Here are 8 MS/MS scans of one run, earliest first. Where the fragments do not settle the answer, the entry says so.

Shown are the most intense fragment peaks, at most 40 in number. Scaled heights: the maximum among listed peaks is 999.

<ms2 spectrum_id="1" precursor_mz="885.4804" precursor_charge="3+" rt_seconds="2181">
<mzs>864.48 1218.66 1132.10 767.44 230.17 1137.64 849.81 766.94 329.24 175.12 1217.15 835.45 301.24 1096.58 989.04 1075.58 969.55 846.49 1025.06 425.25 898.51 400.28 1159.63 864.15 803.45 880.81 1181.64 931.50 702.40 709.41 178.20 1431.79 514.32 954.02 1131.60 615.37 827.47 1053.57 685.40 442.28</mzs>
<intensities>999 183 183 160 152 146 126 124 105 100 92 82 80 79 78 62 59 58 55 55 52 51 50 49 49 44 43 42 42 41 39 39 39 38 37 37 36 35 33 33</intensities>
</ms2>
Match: [TMT6plex]-VANTSTQTM[Oxidation]GPR[Dimethyl]PAAAAAAATPAVR
How sure: favoured
Observed mass: 2653.419 Da
Fragment ions: 175.12 is y(1); 442.28 is y(4); 685.40 is y(7); 827.47 is y(9); 898.51 is y(10); 969.55 is y(11); 1137.64 is y(13); 329.24 is b(1); 400.28 is b(2); 514.32 is b(3); 615.37 is b(4); 702.40 is b(5); 803.45 is b(6); 931.50 is b(7); 425.25 is y(4)-NH3; 301.24 is a(1); 864.15 is precursor-CH4SO+++; 230.17 is intact tag

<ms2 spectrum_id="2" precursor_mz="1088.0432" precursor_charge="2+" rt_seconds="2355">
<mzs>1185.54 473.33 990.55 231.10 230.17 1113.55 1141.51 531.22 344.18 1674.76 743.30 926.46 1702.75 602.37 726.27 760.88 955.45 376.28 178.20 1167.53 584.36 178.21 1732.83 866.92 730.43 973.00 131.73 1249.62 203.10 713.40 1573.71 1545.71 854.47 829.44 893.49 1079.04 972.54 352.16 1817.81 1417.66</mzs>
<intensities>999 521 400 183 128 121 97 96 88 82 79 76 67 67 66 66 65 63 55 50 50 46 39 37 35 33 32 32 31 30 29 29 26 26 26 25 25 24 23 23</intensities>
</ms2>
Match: TEIVPDRDGSDPYQEPK[TMT6plex]
How sure: secure
Backbone bonds with an ion: 11 of 16; Observed mass: 2174.072 Da; Order not fixed by the main ion series: T1-E2, P5-D6, R7-D8, G9-D11
Fragment ions: 376.28 is y(1); 473.33 is y(2); 602.37 is y(3); 730.43 is y(4); 893.49 is y(5); 990.55 is y(6); 1249.62 is y(9); 760.88 is y(11)++; 1732.83 is y(13); 866.92 is y(13)++; 973.00 is y(15)++; 231.10 is b(2); 344.18 is b(3); 926.46 is b(8); 1185.54 is b(11); 1573.71 is b(14); 1702.75 is b(15); 584.36 is y(3)-H2O; 713.40 is y(4)-NH3; 972.54 is y(6)-H2O; 1167.53 is b(11)-H2O; 203.10 is a(2); 1545.71 is a(14); 1674.76 is a(15); 1079.04 is precursor-H2O++; 230.17 is intact tag

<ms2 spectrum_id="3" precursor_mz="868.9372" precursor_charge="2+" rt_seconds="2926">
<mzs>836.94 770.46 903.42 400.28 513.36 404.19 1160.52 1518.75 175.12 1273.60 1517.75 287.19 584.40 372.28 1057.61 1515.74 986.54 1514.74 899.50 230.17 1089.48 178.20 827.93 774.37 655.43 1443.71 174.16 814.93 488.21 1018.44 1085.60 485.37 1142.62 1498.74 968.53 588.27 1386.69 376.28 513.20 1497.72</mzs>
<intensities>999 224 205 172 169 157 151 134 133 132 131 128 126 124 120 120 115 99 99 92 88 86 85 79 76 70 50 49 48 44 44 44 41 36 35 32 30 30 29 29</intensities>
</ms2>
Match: [TMT6plex]-GILAADESVGTM[Oxidation]GN[Deamidated]R
How sure: probable
Backbone bonds with an ion: 11 of 14; From protein: Fructose-bisphosphate aldolase B (Aldob, Q91Y97); Observed mass: 1735.860 Da; Order not fixed by the main ion series: T11-N14
Fragment ions: 175.12 is y(1); 287.19 is b(1); 400.28 is b(2); 513.36 is b(3); 584.40 is b(4); 655.43 is b(5); 770.46 is b(6); 899.50 is b(7); 986.54 is b(8); 1085.60 is b(9); 1142.62 is b(10); 588.27 is y(6)-CH4SO; 774.37 is y(8)-CH4SO; 903.42 is y(9)-CH4SO; 1018.44 is y(10)-CH4SO; 1089.48 is y(11)-CH4SO; 1160.52 is y(12)-CH4SO; 1273.60 is y(13)-CH4SO; 1386.69 is y(14)-CH4SO; 968.53 is b(8)-H2O; 372.28 is a(2); 485.37 is a(3); 1057.61 is a(9); 836.94 is precursor-CH4SO++; 230.17 is intact tag

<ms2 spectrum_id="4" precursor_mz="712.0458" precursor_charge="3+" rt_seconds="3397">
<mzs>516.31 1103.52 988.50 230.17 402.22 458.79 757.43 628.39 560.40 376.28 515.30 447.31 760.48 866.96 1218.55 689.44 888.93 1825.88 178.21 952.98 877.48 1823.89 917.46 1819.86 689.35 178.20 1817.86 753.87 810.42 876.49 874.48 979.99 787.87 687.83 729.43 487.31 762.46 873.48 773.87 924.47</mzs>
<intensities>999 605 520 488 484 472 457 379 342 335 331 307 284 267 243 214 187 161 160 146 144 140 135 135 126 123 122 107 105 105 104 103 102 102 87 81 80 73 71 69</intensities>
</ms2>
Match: [TMT6plex]-GDLLEC[Carbamidomethyl]ADDRAELAK[TMT6plex]
How sure: secure
Backbone bonds with an ion: 14 of 14; From protein: Albumin (Alb, P07724); Observed mass: 2133.116 Da; Order not fixed by the main ion series: none
Fragment ions: 376.28 is y(1); 447.31 is y(2); 560.40 is y(3); 689.44 is y(4); 760.48 is y(5); 458.79 is y(6)++; 516.31 is y(7)++; 689.35 is y(10)++; 753.87 is y(11)++; 810.42 is y(12)++; 866.96 is y(13)++; 924.47 is y(14)++; 402.22 is b(2); 515.30 is b(3); 628.39 is b(4); 757.43 is b(5); 917.46 is b(6); 988.50 is b(7); 1103.52 is b(8); 1218.55 is b(9); 687.83 is b(10)++; 787.87 is b(12)++; 487.31 is a(3); 729.43 is a(5); 230.17 is intact tag

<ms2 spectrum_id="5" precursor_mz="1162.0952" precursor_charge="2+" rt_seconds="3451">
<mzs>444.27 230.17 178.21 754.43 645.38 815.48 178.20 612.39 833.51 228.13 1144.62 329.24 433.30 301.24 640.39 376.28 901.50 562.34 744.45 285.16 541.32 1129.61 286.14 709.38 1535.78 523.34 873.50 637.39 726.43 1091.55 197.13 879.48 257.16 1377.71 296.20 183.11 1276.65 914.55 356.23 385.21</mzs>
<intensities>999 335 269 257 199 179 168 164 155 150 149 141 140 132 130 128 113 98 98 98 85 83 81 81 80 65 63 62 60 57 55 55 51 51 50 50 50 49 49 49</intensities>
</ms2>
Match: GAVVGIDLGTTNSC[Carbamidomethyl]VAVM[Oxidation]EGK[TMT6plex]
How sure: probable
Backbone bonds with an ion: 6 of 20; From protein: Stress-70 protein, mitochondrial (Hspa9, P38647); Observed mass: 2322.176 Da; Order not fixed by the main ion series: G1-V3, V4-V15, A16-V17
Fragment ions: 376.28 is y(1); 433.30 is y(2); 562.34 is y(3); 709.38 is y(4); 879.48 is y(6); 228.13 is b(3); 645.38 is y(4)-CH4SO; 744.45 is y(5)-CH4SO; 815.48 is y(6)-CH4SO; 914.55 is y(7)-CH4SO; 230.17 is intact tag

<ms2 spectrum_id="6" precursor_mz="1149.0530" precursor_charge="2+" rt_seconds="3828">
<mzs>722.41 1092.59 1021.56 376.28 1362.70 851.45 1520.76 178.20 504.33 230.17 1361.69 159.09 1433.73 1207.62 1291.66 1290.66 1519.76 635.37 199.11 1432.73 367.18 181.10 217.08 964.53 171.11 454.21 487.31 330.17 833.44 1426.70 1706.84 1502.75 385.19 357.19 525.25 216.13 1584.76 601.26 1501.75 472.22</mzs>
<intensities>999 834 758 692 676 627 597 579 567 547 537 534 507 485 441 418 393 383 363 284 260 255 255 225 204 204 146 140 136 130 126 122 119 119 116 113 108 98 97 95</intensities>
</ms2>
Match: TDLPTWSAAM[Oxidation]DAGLESMQK[TMT6plex]
How sure: probable
Backbone bonds with an ion: 11 of 18; From protein: Triokinase/FMN cyclase (Tkfc, Q8VC30); Observed mass: 2296.091 Da; Order not fixed by the main ion series: T1-D2, P4-M10
Fragment ions: 376.28 is y(1); 504.33 is y(2); 635.37 is y(3); 722.41 is y(4); 851.45 is y(5); 964.53 is y(6); 1021.56 is y(7); 1092.59 is y(8); 1207.62 is y(9); 217.08 is b(2); 330.17 is b(3); 487.31 is y(2)-NH3; 833.44 is y(5)-H2O; 1290.66 is y(10)-CH4SO; 1361.69 is y(11)-CH4SO; 1432.73 is y(12)-CH4SO; 1519.76 is y(13)-CH4SO; 171.11 is internal GL; 181.10 is internal PT-H2O; 199.11 is internal PT; 367.18 is internal PTW-H2O; 385.19 is internal PTW; 472.22 is internal PTWS; 159.09 is immonium W; 230.17 is intact tag; 1291.66 is y(10)-CH4SO M+1; 1362.70 is y(11)-CH4SO M+1; 1520.76 is y(13)-CH4SO M+1

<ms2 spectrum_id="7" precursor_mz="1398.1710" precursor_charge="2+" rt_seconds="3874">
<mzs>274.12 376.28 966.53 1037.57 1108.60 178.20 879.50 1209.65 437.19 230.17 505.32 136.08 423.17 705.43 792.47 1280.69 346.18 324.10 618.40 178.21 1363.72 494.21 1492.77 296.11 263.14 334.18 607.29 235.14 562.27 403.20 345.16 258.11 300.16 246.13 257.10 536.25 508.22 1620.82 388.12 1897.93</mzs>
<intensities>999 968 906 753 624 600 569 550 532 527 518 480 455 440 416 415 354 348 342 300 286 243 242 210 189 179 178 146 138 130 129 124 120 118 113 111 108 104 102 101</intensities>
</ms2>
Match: LC[Carbamidomethyl]YVALDFEQEM[Oxidation]ATAASSSSLEK[TMT6plex]
How sure: secure
Backbone bonds with an ion: 15 of 22; Observed mass: 2794.327 Da; Order not fixed by the main ion series: L1-C2, L6-M12
Fragment ions: 376.28 is y(1); 505.32 is y(2); 618.40 is y(3); 705.43 is y(4); 792.47 is y(5); 879.50 is y(6); 966.53 is y(7); 1037.57 is y(8); 1108.60 is y(9); 1209.65 is y(10); 1280.69 is y(11); 274.12 is b(2); 437.19 is b(3); 536.25 is b(4); 607.29 is b(5); 1363.72 is y(12)-CH4SO; 1492.77 is y(13)-CH4SO; 1620.82 is y(14)-CH4SO; 246.13 is a(2); 235.14 is internal YV-CO; 258.11 is internal EQ; 263.14 is internal YV; 296.11 is internal C[Carbamidomethyl]Y-CO; 300.16 is internal ALD; 324.10 is internal C[Carbamidomethyl]Y; 334.18 is internal YVA; 423.17 is internal C[Carbamidomethyl]YV; 494.21 is internal C[Carbamidomethyl]YVA; 136.08 is immonium Y; 230.17 is intact tag

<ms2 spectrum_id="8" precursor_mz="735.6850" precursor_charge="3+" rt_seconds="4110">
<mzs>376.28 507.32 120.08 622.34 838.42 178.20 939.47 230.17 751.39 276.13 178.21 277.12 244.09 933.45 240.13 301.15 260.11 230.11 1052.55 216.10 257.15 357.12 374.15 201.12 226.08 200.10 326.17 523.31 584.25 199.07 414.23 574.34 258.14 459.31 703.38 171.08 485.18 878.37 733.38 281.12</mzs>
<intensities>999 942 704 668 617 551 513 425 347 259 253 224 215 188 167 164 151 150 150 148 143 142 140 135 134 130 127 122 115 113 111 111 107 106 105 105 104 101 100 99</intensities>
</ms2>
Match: ENMQVFEFQLTSEDMK[TMT6plex]
How sure: secure
Backbone bonds with an ion: 9 of 15; From protein: Estradiol 17 beta-dehydrogenase 5 (Akr1c6, P70694); Observed mass: 2204.033 Da; Order not fixed by the main ion series: E1-N2, M3-E7, F8-Q9
Fragment ions: 376.28 is y(1); 507.32 is y(2); 622.34 is y(3); 751.39 is y(4); 838.42 is y(5); 939.47 is y(6); 1052.55 is y(7); 244.09 is b(2); 878.37 is b(7); 733.38 is y(4)-H2O; 226.08 is b(2)-H2O; 357.12 is b(3)-H2O; 485.18 is b(4)-H2O; 584.25 is b(5)-H2O; 216.10 is a(2); 260.11 is internal MQ; 276.13 is internal FQ; 277.12 is internal FE; 374.15 is internal NMQ; 120.08 is immonium F; 230.17 is intact tag

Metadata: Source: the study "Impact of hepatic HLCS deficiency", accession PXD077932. Sample origin: Mus musculus. Experimental condition: run type: fraction series; material: liver; genotype: Hlcs floxed; time: 24 h fasted; tmt mix: eGFP-injected control and iCre-injected Hlcs liver knockout; fraction: 17. For digestion, trypsin was used. Instrument used: Orbitrap Fusion Lumos. Fragmentation used: HCD.